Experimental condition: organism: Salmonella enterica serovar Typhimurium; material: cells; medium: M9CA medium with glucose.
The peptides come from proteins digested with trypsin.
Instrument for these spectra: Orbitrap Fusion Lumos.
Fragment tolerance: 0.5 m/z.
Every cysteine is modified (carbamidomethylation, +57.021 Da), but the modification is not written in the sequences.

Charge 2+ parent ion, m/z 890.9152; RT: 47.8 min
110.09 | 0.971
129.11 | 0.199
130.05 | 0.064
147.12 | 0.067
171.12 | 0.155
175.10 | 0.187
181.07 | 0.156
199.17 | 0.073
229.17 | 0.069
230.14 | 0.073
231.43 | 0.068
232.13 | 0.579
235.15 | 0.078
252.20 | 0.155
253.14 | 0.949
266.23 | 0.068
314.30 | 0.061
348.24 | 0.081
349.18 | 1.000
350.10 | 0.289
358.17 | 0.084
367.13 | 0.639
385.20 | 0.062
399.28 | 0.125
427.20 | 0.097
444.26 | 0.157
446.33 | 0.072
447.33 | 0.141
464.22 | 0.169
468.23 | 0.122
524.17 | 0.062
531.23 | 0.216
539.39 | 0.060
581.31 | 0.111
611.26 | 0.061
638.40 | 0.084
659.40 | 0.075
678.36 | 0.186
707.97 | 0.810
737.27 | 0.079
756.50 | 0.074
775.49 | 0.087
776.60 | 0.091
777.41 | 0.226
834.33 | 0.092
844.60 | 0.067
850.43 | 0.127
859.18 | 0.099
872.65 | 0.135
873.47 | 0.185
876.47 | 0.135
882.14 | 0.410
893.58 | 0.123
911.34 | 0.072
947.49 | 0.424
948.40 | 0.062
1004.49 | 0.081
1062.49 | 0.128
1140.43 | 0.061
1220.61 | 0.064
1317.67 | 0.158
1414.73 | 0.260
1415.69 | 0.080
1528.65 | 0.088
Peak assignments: [(175.10, "y1"), (232.13, "y2"), (444.26, "y4"), (531.23, "y5"), (678.36, "y6"), (777.41, "y7"), (876.47, "y8"), (947.49, "y9"), (1062.49, "y10"), (1220.61, "y12"), (1317.67, "y13"), (659.40, "y13²⁺"), (1414.73, "y14"), (707.97, "y14²⁺"), (1528.65, "y15"), (253.14, "b2"), (367.13, "b3"), (464.22, "b4"), (834.33, "b8"), (1004.49, "b10"), (775.49, "b15²⁺"), (427.20, "y4-NH3"), (235.15, "b2-H2O"), (349.18, "b3-H2O"), (446.33, "b4-H2O"), (447.33, "b4-NH3"), (882.14, "precursor-H2O²⁺"), (948.40, "y9 isotope"), (1415.69, "y14 isotope")]
Call: HDNPPSADAVVFSPDGR
ID confidence: 99%
Lower-ranked matches: none
Modified residues: none
Theoretical neutral mass: 1779.8176 Da
Intensity explained: 63%
Backbone bonds with an ion: 13 of 16
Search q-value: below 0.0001
Order not fixed by the main ion series: H1-D2, S6-A7, P14-D15